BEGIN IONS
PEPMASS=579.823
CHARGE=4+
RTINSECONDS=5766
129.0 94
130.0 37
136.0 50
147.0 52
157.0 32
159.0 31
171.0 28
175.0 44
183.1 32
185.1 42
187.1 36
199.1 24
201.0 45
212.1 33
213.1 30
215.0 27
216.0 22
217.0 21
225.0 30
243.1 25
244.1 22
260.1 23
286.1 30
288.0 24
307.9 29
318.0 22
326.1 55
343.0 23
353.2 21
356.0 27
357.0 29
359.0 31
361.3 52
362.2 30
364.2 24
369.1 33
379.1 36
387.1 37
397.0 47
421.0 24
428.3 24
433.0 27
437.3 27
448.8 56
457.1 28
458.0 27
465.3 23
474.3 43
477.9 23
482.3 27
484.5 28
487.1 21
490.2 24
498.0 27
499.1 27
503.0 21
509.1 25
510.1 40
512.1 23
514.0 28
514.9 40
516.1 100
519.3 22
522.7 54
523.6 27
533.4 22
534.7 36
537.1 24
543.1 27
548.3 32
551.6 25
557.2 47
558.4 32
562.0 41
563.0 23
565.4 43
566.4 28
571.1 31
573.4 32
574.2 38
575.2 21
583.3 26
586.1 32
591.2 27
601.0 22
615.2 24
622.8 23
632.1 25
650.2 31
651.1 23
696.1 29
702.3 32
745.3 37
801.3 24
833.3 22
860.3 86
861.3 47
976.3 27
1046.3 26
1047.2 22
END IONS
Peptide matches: {"KVAGM(ox)AKPNMIISVN(deam)GDVITIK": "85%", "KVAGMAKPNM(ox)IISVN(deam)GDVITIK": "15%"}
Positional isomers that this scan does not fully resolve.
PTMs: oxidation on M5 and deamidation on N15
Chemical formula: C101H178N26O31S2
Calculated mass: 2315.2593 Da
Bonds covered: 9 of 21
Protein: Fatty acid-binding protein, adipocyte (FABP4, P15090)
Location: 32-53
Precursor neutral mass: 2315.263 Da
Residues the ladder does not order: K1-A6, K7-M10, I11-V14, G16-D17
Labelled peaks for the first candidate: 129.0 (y1-H2O+); 147.0 (y1+); 260.1 (y2+); 361.3 (y3+); 474.3 (y4+); 522.7 (b10++); 573.4 (y5+); 574.2 (b6+); 702.3 (b7+ or y13++); 745.3 (y7+); 860.3 (y8+); 861.3 (y8+ 13C)

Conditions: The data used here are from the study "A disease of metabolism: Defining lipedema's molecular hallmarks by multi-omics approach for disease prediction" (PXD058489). The specimen is from Homo sapiens. Proteolysis was carried out with trypsin. The spectra were recorded on Orbitrap Fusion Lumos. Fragments were measured at unit resolution, so match them within 0.5 m/z.